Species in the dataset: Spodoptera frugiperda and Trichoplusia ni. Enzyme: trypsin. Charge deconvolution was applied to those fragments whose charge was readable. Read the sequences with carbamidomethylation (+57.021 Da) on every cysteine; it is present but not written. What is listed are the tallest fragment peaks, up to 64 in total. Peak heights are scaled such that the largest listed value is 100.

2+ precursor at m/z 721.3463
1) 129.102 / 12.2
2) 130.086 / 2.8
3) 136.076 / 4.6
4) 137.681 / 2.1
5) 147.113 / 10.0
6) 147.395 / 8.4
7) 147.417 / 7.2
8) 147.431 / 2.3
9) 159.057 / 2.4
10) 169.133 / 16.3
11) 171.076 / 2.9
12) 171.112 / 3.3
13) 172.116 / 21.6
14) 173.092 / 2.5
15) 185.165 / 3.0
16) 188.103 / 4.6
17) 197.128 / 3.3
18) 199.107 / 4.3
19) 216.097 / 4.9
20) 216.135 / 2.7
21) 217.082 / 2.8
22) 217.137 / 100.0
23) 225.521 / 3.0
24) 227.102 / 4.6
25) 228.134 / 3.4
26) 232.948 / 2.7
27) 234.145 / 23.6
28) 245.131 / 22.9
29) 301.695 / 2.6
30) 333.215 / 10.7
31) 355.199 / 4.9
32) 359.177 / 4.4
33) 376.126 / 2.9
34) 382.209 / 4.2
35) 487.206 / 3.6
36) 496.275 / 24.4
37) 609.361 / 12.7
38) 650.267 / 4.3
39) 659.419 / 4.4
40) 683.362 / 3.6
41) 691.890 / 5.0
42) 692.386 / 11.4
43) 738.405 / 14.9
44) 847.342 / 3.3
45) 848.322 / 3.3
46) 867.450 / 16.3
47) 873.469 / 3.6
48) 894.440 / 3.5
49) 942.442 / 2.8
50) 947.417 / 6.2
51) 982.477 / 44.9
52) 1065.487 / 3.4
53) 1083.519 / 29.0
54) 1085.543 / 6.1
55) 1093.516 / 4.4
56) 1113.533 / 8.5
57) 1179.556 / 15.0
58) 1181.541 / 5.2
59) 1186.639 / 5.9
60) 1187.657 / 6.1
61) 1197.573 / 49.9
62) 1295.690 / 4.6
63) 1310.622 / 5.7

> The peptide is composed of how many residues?
The peptide has 12 residues.

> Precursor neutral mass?
It comes to 1440.678 Da, via (m/z − 1.00728) × 2.

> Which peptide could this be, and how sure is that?
- MLNTN[Deamidated]EELYVSK (confidence 0.99)

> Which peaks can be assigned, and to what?
217.137 a2, 1197.573 y10, 982.477 y8, 1083.519 y9, 496.275 y4, 234.145 y2, 245.131 b2, 867.450 y7, 1179.556 y10-H2O, 738.405 y6, 609.361 y5, 129.102 y1-H2O, 333.215 y3, 147.113 y1, 216.097 int. NT, 136.076 Y immonium, 188.103 int. NT-CO, 359.177 b3, 487.206 int. N[Deamidated]EEL, 228.134 int. LN, 130.086 y1-NH3, 217.082 int. TN[Deamidated], 216.135 y2-H2O

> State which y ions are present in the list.
y1, y2, y3, y4, y5, y6, y7, y8, y9 and y10.

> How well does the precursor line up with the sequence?
Computed m/z 721.3476, giving -1.8 ppm error.